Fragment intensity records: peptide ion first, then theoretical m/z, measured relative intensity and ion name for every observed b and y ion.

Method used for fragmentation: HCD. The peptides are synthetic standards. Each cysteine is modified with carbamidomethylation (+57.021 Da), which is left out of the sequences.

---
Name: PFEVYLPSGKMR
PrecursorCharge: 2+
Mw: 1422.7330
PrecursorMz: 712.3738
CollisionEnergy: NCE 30
ms2:
- [175.119, 7, "y1+"]
- [245.128, 31, "b2+"]
- [374.171, 58, "b3+"]
- [473.239, 27, "b4+"]
- [525.792, 1, "y9++"]
- [578.308, 1, "y5+"]
- [590.313, 7, "y10++"]
- [636.303, 16, "b5+"]
- [663.847, 5, "y11++"]
- [675.361, 100, "y6+"]
- [749.387, 9, "b6+"]
- [788.445, 35, "y7+"]
- [846.440, 7, "b7+"]
- [951.508, 62, "y8+"]
- [1050.576, 28, "y9+"]
- [1179.619, 35, "y10+"]
- [1326.688, 9, "y11+"]

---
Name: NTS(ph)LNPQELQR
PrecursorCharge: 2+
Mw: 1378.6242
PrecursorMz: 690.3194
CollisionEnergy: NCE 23
ms2:
- [175.119, 8, "y1+"]
- [216.098, 10, "b2+"]
- [303.178, 7, "y2+"]
- [383.096, 5, "b3+"]
- [385.711, 4, "y6++"]
- [416.262, 9, "y3+"]
- [442.733, 3, "y7++"]
- [496.180, 3, "b4+"]
- [545.304, 6, "y4+"]
- [610.223, 32, "b5+"]
- [633.298, 3, "y10++"]
- [770.416, 100, "y6+"]
- [884.458, 38, "y7+"]
- [997.543, 12, "y8+"]
- [1077.461, 3, "b9+"]
- [1164.541, 9, "y9+"]

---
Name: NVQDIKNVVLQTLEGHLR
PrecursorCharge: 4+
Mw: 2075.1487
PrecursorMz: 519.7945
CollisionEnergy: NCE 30
ms2:
- [175.119, 11, "y1+"]
- [214.119, 11, "b2+"]
- [288.203, 14, "y2+"]
- [349.695, 9, "b6++"]
- [413.233, 14, "y7++"]
- [456.251, 37, "b8++"]
- [477.262, 28, "y8++"]
- [482.283, 42, "y4+"]
- [533.804, 100, "y9++"]
- [583.338, 67, "y10++"]
- [611.326, 75, "y5+"]
- [632.872, 11, "y11++"]
- [689.894, 22, "y12++"]
- [698.383, 15, "b6+"]
- [724.410, 33, "y6+"]
- [812.426, 18, "b7+"]
- [825.458, 95, "y7+"]
- [826.454, 38, "b15++"]
- [911.495, 18, "b8+"]
- [953.516, 33, "y8+"]
- [1010.563, 8, "b9+"]
- [1066.600, 12, "y9+"]

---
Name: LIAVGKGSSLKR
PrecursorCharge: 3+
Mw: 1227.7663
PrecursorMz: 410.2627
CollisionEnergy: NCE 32
ms2:
- [175.119, 20, "y1+"]
- [227.175, 21, "b2+"]
- [298.213, 4, "b3+"]
- [303.214, 3, "y2+"]
- [324.195, 3, "y6++"]
- [388.243, 15, "y7++"]
- [416.298, 2, "y3+"]
- [416.754, 66, "y8++"]
- [466.288, 33, "y9++"]
- [501.806, 100, "y10++"]
- [503.330, 4, "y4+"]
- [558.348, 14, "y11++"]
- [590.362, 6, "y5+"]
- [647.383, 41, "y6+"]
- [775.478, 4, "y7+"]
- [832.500, 25, "y8+"]
- [931.568, 2, "y9+"]

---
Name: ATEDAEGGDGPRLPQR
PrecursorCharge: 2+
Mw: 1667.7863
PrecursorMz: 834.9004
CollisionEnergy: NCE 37
ms2:
- [173.092, 19, "b2+"]
- [175.119, 64, "y1+"]
- [303.178, 3, "y2+"]
- [400.230, 52, "y3+"]
- [417.162, 16, "b4+"]
- [488.199, 6, "b5+"]
- [513.314, 26, "y4+"]
- [526.783, 48, "y10++"]
- [591.305, 6, "y11++"]
- [626.823, 100, "y12++"]
- [684.337, 16, "y13++"]
- [748.858, 3, "y14++"]
- [799.382, 3, "y15++"]
- [823.490, 26, "y7+"]
- [846.311, 6, "b9+"]
- [1156.487, 6, "b12+"]
- [1269.571, 3, "b13+"]
- [1494.682, 6, "b15+"]

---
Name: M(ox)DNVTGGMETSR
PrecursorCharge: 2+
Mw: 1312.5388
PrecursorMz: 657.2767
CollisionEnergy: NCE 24
ms2:
- [175.119, 4, "y1+"]
- [262.151, 4, "y2+"]
- [263.070, 26, "b2+"]
- [363.199, 6, "y3+"]
- [377.113, 20, "b3+"]
- [476.181, 41, "b4+"]
- [492.241, 8, "y4+"]
- [577.229, 10, "b5+"]
- [623.282, 3, "y5+"]
- [634.250, 2, "b6+"]
- [680.303, 11, "y6+"]
- [691.272, 1, "b7+"]
- [737.325, 49, "y7+"]
- [822.312, 2, "b8+"]
- [838.372, 100, "y8+"]
- [937.441, 19, "y9+"]
- [951.355, 2, "b9+"]
- [1051.484, 11, "y10+"]
- [1166.511, 5, "y11+"]